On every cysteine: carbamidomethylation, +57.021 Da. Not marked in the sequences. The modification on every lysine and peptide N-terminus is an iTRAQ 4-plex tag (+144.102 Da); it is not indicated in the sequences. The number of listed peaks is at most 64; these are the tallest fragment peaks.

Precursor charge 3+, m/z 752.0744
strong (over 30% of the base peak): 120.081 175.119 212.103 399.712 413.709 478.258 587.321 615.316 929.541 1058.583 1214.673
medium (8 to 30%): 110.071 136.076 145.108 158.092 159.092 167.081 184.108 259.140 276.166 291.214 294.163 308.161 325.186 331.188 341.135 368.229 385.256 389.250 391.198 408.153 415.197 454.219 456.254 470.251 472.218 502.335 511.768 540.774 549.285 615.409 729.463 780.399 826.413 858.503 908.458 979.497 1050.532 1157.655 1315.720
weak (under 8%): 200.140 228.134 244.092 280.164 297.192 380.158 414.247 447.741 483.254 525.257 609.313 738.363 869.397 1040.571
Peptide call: WFHPNITGVEAENLLLTR (confident, 99%)
Modified residues: only the fixed ones
Error: -0.6 ppm
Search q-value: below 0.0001
Protein: Tyrosine-protein phosphatase non-receptor type 11 (Ptpn11, P35235)
Neutral mass: 2253.201 Da
What each peak is: 175.119 = y1 +R, 276.166 = y2 +T, 389.250 = y3 +L, 502.335 = y4 +L, 729.463 = y6 +NL, 858.503 = y7 +E, 929.541 = y8 +A, 1058.583 = y9 +E, 1157.655 = y10 +V, 1214.673 = y11 +G, 1315.720 = y12 +T, 331.188 = b1 +W, 478.258 = b2 +F, 615.316 = b3 +H, 308.161 = b3++, 826.413 = b5 +PN, 413.709 = b5++, 470.251 = b6++ +I, 549.285 = b8++ +TG, 158.092 = y1-NH3, 259.140 = y2-NH3, 511.768 = b7-H2O++, 540.774 = b8-NH3++, 587.321 = a3, 184.108 = internal-PN-CO, 200.140 = internal-NI-CO, 212.103 = internal-PN, 228.134 = internal-NI, 244.092 = internal-EN, 325.186 = internal-PNI, 483.254 = internal-PNITG, 110.071 = imm H, 120.081 = imm F, 159.092 = imm W, 145.108 = whole tag

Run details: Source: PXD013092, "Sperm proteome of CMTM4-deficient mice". Source organism: Mus musculus. Recorded for this sample: material: sperm; itraq mix: Cmtm4 knockout and wild type. Digestion enzyme: trypsin. Run on Q Exactive.